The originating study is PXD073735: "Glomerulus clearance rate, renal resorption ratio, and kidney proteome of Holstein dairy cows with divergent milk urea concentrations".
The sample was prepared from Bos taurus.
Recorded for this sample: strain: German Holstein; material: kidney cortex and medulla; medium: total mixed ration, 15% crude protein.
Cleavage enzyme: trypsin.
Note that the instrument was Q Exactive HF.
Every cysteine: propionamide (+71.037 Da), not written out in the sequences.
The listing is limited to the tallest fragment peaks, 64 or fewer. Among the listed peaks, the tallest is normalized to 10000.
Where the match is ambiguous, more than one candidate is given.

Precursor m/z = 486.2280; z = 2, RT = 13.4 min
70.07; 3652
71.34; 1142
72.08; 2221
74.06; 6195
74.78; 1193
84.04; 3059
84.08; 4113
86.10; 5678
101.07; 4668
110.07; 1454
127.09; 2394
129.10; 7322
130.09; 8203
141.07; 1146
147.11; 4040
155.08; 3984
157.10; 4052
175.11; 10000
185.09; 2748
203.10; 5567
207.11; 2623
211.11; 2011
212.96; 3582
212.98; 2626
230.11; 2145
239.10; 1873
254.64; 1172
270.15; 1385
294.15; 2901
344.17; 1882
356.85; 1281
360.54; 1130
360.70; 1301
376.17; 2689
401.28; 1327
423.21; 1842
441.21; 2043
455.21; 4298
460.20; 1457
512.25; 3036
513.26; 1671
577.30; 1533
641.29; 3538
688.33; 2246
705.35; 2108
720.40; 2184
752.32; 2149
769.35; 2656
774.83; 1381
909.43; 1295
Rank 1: TTQEAFM(ox)K 0.99
Formula: C41H66N10O15S | Theoretical neutral mass: 970.4430 Da | Precursor mass error: -1.6 ppm | Intensity explained: 56% | Bonds covered: 6 of 7 | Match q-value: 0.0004 | From protein: Fructose-bisphosphate aldolase B (ALDOB, Q3T0S5) | Organism: Bos taurus | Measured neutral mass: 970.441 Da
What each peak is:
147.11 → y1
294.15 → y2
441.21 → y3
512.25 → y4
641.29 → y5
769.35 → y6
203.10 → b2
460.20 → b4
129.10 → y1-H2O
130.09 → y1-NH3
423.21 → y3-H2O
577.30 → y5-CH4SO
705.35 → y6-CH4SO
752.32 → y6-NH3
376.17 → y6-H2O++
185.09 → b2-H2O
74.06 → a1
175.11 → a2
84.04 → E-H2O immonium
84.08 → K-NH3 immonium
101.07 → Q immonium